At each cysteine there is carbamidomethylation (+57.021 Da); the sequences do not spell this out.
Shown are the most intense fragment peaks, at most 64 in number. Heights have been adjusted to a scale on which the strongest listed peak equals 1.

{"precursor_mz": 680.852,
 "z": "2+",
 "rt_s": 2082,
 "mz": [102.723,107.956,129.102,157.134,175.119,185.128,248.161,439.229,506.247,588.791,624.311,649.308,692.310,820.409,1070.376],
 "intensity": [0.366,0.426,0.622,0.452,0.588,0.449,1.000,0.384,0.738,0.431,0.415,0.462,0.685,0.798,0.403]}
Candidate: LADQLKADEETK, firm
Mods: none
Calculated monoisotopic mass: 1359.6882 Da
Explained intensity: 68%
Bond coverage: 6 of 11
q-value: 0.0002
From protein: Glycine--tRNA ligase beta subunit (glyS, A0ABM5LYU8)
Precursor neutral mass: 1359.689 Da
Fragment assignments: 129.102 is y1-H2O, 157.134 is a2, 185.128 is b2, 248.161 is y2, 506.247 is y4, 588.791 is y10²⁺, 624.311 is y11²⁺, 692.310 is y6, 820.409 is y7

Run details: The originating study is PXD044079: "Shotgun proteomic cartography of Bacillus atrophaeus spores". Taxonomy: Bacillus atrophaeus ATCC 9372. Experimental condition: strain: ATCC 9372; material: spores; extract: SDS-PAGE single band, trypsin digest. Proteins were proteolysed with trypsin. Data were collected on Q Exactive HF.